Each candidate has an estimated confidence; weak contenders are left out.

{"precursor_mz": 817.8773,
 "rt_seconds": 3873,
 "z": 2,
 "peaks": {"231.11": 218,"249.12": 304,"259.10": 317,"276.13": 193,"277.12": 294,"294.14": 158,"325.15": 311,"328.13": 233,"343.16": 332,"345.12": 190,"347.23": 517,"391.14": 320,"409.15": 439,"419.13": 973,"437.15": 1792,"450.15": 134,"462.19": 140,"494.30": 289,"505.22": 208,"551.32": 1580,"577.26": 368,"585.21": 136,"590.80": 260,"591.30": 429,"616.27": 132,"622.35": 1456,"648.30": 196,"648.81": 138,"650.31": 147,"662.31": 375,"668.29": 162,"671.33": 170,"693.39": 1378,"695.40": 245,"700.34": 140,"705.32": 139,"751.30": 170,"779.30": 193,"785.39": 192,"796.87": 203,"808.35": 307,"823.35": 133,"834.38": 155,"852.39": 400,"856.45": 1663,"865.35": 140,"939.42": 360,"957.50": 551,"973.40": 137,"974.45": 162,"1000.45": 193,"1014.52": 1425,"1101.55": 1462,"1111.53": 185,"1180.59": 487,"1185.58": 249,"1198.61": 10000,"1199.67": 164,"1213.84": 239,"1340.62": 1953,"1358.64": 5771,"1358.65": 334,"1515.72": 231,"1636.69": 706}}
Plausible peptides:
1) EFC[+57.0215]PSGTYAAGFSLK, probability 99%
Molecular formula: C74H107N17O23S
Share of listed intensity explained: 80%
Annotated peaks: y3 +SLK 347.23 | y4 +F 494.30 | y5 +G 551.32 | y6 +A 622.35 | y7 +A 693.39 | y8 +Y 856.45 | y9 +T 957.50 | y10 +G 1014.52 | y11 +S 1101.55 | y12 +P 1198.61 | y13 +C[+57.0215] 1358.64 | b2 +EF 277.12 | b3 +C[+57.0215] 437.15 | b7 779.30 | y12-H2O 1180.59 | y12-H2O^2+ 590.80 | y13-H2O 1340.62 | b2-H2O 259.10 | b3-H2O 419.13 | a2 249.12 | a3 409.15 | a7 751.30 | int AGF 276.13 | int PSGT 343.16 | int PSGTYA 577.26

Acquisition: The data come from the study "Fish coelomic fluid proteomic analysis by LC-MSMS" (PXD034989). The study characterises the proteome of rainbow trout coelomic fluid and looks for proteins that explain why salmonid eggs stay viable after ovulation. Coelomic fluid from three salmonid species was compared with ovarian fluid from non-salmonid fishes. Rainbow trout coelomic fluid was also fractionated by gel filtration and anion exchange, and the fractions that preserved egg viability were analysed. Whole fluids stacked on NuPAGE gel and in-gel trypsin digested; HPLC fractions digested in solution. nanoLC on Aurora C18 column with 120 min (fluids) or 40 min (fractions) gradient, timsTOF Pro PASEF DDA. The enzyme used for digestion was trypsin. MS instrument: timsTOF Pro.